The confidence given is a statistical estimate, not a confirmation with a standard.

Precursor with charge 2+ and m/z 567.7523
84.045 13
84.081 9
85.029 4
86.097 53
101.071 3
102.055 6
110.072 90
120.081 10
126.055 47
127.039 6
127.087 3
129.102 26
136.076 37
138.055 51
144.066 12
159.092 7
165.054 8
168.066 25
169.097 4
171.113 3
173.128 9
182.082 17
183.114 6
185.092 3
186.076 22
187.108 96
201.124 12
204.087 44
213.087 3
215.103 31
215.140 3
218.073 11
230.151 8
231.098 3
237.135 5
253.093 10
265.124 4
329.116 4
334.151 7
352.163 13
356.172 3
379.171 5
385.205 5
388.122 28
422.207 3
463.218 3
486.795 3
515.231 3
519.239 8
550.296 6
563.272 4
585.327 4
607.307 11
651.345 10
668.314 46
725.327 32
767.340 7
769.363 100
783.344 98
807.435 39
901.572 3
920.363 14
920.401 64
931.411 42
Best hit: DVHDGRSWY (99%)
Modifications: none; Molecular formula: C50H67N15O16; Theoretical neutral mass: 1133.4890 Da; Mass error: +0.9 ppm; Explained intensity: 42%; Bonds covered: 5 of 8; Protein match: Tetratricopeptide repeat protein 5 (TTC5, Q8N0Z6); Location: 175-183; Species: Homo sapiens; Precursor neutral mass: 1133.490 Da; Residues the ladder does not order: D1-V2, G5-S7
Explained peaks:
mz,ion
783.344,y6
187.108,a2
110.072,H immonium
920.401,y7
668.314,y5
136.076,Y immonium
215.103,b2
182.082,y1
352.163,b3
253.093,int(HD)
767.340,b7
159.092,W immonium
334.151,b3-H2O
237.135,int(VH)

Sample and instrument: The sample was obtained from Homo sapiens. Sample conditions: extract: MHC class I immunoprecipitated peptides. The peptides under study were measured in the absence of a protease digestion step. MS/MS acquired on orbitrap.